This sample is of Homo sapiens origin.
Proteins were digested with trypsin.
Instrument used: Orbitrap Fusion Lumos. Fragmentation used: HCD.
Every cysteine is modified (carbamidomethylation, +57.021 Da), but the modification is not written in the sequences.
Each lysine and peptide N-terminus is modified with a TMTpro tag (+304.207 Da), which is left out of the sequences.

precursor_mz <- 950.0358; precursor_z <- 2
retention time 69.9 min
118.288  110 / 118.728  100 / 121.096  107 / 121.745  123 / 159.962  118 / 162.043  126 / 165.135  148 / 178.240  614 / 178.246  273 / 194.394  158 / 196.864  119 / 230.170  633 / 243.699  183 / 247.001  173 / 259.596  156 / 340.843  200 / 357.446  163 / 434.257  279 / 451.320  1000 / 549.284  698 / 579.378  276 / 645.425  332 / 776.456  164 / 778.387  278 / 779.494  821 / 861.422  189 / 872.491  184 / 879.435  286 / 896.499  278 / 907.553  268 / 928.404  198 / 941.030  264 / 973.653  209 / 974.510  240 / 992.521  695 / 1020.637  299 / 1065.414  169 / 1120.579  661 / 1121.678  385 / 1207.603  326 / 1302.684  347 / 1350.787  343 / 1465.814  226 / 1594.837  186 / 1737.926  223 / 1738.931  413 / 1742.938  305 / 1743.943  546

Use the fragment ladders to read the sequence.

Charge 2+ and m/z 950.0358 put the neutral mass of the precursor at 1898.057 Da.

y ions, from the C-terminus, starting at water plus a proton (19.018):
y1 451.320: +432.302 = K(+304.21)
y2 579.378: +128.058 = Q
y4 779.494: +200.116 = possibly L/I + S, or T + V
y5 907.553: +128.059 = Q
y6 1020.637: +113.084 = L/I
y7 1121.678: +101.041 = T
y9 1350.787: +229.109 = possibly Q + T
y10 1465.814: +115.027 = D
From: last y ion; to: whole peptide (MH+); difference: 433.25 = E with the terminal +304.21

Take a proton (1.007) as the start and read the b series from the N-terminus:
b1 434.257: +433.250 = E with the terminal +304.21
b2 549.284: +115.027 = D
b4 778.387: +229.103 = possibly Q + T
b5 879.435: +101.048 = T
b6 992.521: +113.086 = L/I
b7 1120.579: +128.058 = Q
b8 1207.603: +87.024 = S
From the final b ion to the whole peptide (MH+ minus water): 673.45 = residues left unassigned

From b 1207.603, y 579.378 and the neutral mass: 113.09 = L/I

So far the sequence reads ED[229.103 Da]TLQSLQK, with masses in place of the unread parts. Any L could be I.

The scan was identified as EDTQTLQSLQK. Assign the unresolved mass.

229.103: TQ, 229.106 by calculation
The peptide's calculated mass is 1898.061 Da.

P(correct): 99%
Fragment matches: {"b1+": 434.257, "y1+": 451.320, "b2+": 549.284, "y2+": 579.378, "b4+": 778.387, "y4+": 779.494, "b5-H2O+": 861.422, "b5+": 879.435, "y5+": 907.553, "precursor-H2O++": 941.030, "b6-H2O+": 974.510, "b6+": 992.521, "y6+": 1020.637, "b7+": 1120.579, "y7+": 1121.678, "b8+": 1207.603, "b9-H2O+": 1302.684, "y9+": 1350.787, "y10+": 1465.814}